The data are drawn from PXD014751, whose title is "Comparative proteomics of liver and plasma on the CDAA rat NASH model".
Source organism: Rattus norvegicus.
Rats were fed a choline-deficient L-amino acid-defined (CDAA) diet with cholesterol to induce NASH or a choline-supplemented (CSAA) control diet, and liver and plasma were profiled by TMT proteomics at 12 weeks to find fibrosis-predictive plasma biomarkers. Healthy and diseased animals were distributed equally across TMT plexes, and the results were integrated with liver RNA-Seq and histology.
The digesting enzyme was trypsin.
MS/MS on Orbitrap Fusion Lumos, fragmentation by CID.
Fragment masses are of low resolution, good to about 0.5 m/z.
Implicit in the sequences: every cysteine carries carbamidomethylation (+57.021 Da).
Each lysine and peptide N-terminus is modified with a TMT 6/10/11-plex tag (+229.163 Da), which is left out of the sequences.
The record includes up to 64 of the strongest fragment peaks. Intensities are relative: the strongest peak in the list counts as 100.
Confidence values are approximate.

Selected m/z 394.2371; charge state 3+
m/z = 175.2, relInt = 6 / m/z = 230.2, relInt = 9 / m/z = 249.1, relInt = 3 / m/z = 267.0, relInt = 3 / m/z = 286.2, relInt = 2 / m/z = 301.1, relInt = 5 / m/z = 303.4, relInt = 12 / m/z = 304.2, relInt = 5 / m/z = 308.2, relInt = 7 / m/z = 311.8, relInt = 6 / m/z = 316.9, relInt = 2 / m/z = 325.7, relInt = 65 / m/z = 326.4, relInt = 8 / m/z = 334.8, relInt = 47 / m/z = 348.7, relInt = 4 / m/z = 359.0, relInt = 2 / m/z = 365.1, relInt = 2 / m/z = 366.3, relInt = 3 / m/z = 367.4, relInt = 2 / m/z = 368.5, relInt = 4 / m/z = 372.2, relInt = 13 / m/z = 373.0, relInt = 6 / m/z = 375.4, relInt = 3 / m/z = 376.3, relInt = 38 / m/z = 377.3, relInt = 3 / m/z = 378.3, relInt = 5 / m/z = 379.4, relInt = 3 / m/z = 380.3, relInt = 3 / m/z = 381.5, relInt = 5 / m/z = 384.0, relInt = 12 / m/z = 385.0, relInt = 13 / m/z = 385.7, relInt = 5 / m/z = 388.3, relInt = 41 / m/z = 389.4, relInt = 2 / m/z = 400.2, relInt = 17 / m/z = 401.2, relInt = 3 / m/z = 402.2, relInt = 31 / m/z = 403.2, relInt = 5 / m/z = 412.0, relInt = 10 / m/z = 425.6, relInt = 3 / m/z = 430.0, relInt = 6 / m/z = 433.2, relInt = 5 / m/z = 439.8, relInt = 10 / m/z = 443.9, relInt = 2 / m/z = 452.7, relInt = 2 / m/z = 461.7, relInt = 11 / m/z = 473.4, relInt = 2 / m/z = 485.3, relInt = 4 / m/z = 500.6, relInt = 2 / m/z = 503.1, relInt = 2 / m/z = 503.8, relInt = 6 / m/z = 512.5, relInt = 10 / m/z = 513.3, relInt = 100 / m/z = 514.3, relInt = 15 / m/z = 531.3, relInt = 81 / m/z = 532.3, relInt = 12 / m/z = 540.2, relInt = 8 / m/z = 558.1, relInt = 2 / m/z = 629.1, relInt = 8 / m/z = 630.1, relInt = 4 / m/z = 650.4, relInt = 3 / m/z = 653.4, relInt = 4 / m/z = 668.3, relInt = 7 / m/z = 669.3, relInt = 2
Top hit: AVIHEVQR
Assignment confidence: 0.95
Runners-up: AVLHEVQR, 0.05
These differ only by I and L, which have the same mass.
Modified residues: only the fixed ones
Error: -2.7 ppm
Explained intensity: 64%
Bond coverage: 7 of 7
Marked peaks, taking the likeliest candidate: 175.2 y1, 301.1 b1, 325.7 b4^2, 334.8 y5^2, 372.2 a2, 388.3 prec-18^3, 400.2 b2, 401.2 b2 isotope, 402.2 y3, 403.2 y3 isotope, 439.8 b6^2, 485.3 a3, 513.3 b3, 514.3 b3 isotope, 531.3 y4, 532.3 y4 isotope, 650.4 b4, 668.3 y5, 669.3 y5 isotope